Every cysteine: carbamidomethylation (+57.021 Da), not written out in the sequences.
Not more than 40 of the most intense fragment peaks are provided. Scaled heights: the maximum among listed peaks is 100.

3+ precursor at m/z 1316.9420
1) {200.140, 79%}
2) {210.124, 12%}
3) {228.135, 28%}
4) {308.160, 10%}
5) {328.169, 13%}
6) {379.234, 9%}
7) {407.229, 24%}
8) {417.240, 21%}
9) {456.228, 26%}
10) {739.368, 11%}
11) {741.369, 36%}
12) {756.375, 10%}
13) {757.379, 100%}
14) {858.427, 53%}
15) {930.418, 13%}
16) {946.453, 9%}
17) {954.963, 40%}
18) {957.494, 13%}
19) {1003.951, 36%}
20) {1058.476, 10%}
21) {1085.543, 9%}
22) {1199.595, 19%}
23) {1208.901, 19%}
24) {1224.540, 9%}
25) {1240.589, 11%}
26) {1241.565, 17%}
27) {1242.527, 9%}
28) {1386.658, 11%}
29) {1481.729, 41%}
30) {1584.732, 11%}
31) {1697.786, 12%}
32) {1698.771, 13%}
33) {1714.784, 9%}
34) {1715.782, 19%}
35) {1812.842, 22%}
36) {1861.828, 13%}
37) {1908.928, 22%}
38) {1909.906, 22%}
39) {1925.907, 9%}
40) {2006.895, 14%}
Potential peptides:
#1 QVPVMQGTGMQGASIQGGSQPGGFS(+79.97)PGQNQVTPQDHEK(+4.03) 90%
Modifications: phosphorylation on S25 and a SILAC label on K38
Chemical formula: C161H251[2H]4N50O60PS2
Cleavages seen: 8 of 37
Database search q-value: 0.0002
Source protein: Cleavage stimulation factor subunit 2 (CSTF2, P33240)
Position in protein: 500-537
Species: Homo sapiens
Residues the ladder does not order: Q1-V2, P3-Q20, P21-S25, P26-Q28, N29-Q30, P33-D35, H36-K38
Explained peaks: 757.379 [y6], 200.140 [a2], 858.427 [y7], 1481.729 [y13], 954.963 [y18-H3PO4++], 741.369 [y13++], 1003.951 [y18++], 228.135 [b2], 456.228 [int(PVMQ)], 407.229 [b4-NH3], 1908.928 [y18-H3PO4], 417.240 [y3], 1199.595 [y10], 2006.895 [y18], 957.494 [y8], 328.169 [int(PVM)], 210.124 [b2-H2O], 739.368 [y6-H2O], 1584.732 [y32-H3PO4++], 308.160 [b3-NH3]

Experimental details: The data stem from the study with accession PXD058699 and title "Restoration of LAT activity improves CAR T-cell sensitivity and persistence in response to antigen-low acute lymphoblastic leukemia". The sample material stems from Homo sapiens. Sample conditions: strain: Jurkat (CD22BBz CAR clone) co-incubated with NALM6; material: cells; time: 15 min co-incubation; extract: phosphopeptides (TiO2 and Fe-NTA enrichment); fraction: high pH fraction 11. Enzyme: trypsin. Which instrument and fragmentation? Q Exactive HF-X and HCD.